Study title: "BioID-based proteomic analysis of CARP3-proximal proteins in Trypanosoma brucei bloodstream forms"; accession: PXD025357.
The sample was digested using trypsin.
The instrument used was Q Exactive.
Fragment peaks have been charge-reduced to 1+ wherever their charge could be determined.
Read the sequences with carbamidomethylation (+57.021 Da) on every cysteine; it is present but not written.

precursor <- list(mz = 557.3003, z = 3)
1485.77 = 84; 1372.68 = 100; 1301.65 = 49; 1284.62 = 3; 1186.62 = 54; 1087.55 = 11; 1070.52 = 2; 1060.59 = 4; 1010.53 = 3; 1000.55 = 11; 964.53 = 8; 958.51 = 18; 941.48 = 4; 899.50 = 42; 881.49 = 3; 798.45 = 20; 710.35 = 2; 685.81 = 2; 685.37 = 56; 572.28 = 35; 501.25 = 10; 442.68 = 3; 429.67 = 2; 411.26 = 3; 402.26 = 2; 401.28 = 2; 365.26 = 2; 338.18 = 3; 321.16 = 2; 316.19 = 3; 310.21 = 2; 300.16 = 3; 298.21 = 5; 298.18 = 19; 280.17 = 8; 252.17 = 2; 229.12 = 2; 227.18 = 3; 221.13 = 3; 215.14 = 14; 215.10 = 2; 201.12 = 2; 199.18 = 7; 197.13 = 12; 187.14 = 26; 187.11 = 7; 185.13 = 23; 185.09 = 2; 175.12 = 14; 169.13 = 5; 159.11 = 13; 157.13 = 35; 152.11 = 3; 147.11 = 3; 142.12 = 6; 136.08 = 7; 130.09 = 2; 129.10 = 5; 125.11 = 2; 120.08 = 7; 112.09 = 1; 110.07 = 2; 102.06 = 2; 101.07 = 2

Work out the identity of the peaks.
mz,ion
175.12,y1 +R
402.26,y3 +AR
958.51,y8
1087.55,y9 +E
1186.62,y10 +V
1301.65,y11 +D
1372.68,y12 +A
1485.77,y13 +I
185.13,b2 +AL
298.21,b3 +I
941.48,y8-NH3
1070.52,y9-NH3
1284.62,y11-NH3
157.13,a2
187.11,int. DV-CO
199.18,int. LI-CO
201.12,int. VE-CO
215.10,int. DV
227.18,int. LI
229.12,int. VE
300.16,int. IAD
101.07,immonium Q
102.06,immonium E
112.09,immonium R-NH3

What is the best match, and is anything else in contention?
ALIADVEGQLEEARR
Estimated probability: 0.99
Also possible: none found

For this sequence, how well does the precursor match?
A theoretical m/z of 557.3004 puts the error at -0.3 ppm.

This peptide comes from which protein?
C2 NT-type domain-containing protein (Tb08.28F14.160, Q57W90), residues 288 to 302.

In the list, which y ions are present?
y1, y3, y8, y9, y10, y11, y12 and y13.

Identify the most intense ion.
Peak at m/z 1372.68, assigned y12: the last 12 residues (ADVEGQLEEARR), charge 1+.